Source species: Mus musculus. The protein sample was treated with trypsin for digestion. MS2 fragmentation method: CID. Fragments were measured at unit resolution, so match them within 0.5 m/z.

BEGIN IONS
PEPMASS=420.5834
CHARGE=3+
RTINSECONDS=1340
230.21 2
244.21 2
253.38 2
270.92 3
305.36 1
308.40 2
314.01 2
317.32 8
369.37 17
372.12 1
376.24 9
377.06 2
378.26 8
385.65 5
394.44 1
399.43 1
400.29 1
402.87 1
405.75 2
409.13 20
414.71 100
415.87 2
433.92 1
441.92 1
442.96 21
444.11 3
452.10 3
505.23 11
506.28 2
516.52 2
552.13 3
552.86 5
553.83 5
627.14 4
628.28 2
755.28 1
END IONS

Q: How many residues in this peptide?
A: Length: 7 residues.

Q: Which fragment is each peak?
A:
- 376.24: y1
- 505.23: y2
- 317.32: y3(2+)
- 409.13: y5(2+)
- 627.14: b4
- 314.01: b4(2+)
- 378.26: b5(2+)
- 369.37: b5-18(2+)
- 442.96: b6(2+) or b2
- 414.71: prec-18(3+)
- 377.06: y1 M+1
- 506.28: y2 M+1
- 628.28: b4 M+1

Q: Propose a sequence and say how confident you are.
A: [TMT6plex]-NVPSQEK[TMT6plex] (good)

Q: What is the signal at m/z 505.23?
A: The peak at m/z 505.23 is y2: the last 2 residues (EK), charge 1+.

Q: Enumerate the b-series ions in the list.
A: b4 and b5.

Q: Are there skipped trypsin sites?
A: It has none.